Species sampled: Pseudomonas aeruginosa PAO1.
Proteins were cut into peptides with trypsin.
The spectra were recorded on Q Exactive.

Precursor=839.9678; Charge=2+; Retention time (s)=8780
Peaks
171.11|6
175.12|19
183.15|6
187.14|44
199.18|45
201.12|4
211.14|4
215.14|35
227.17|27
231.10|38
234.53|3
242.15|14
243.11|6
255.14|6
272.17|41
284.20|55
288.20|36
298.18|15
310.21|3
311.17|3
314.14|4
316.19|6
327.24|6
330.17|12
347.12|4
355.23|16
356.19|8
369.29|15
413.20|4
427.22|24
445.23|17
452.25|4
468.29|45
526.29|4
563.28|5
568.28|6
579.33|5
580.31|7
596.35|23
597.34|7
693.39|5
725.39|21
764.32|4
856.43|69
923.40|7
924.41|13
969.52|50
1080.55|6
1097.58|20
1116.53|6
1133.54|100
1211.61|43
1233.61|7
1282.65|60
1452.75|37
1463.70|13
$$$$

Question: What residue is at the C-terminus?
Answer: Arginine (R)

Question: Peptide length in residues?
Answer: Length: 15 residues.

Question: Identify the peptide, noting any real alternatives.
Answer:
* LIGLANQIMEQPVPR (confident, 99%)

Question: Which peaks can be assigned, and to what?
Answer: int. IG at 171.11, y1+ at 175.12, a2+ at 199.18, b2+ at 227.17, int. QI at 242.15, int. NQ at 243.11, y2-NH3+ at 255.14, y2+ at 272.17, b3+ at 284.20, int. ANQ at 314.14, int. IGLA at 355.23, int. NQI at 356.19, y4+ at 468.29, y5-NH3+ at 579.33, y5+ at 596.35, b7-NH3+ at 693.39, y6+ at 725.39, y7+ at 856.43, y8+ at 969.52, y9-NH3+ at 1080.55, y9+ at 1097.58, y10+ at 1211.61, y11+ at 1282.65, y13+ at 1452.75
Another precursor seems to contribute: TITEVPIWC[Carbamidomethyl]SSDLR [z=2] - b2+ at 215.14, y2+ at 288.20, b3+ at 316.19, b4+ at 445.23, y7+ at 923.40, y9+ at 1133.54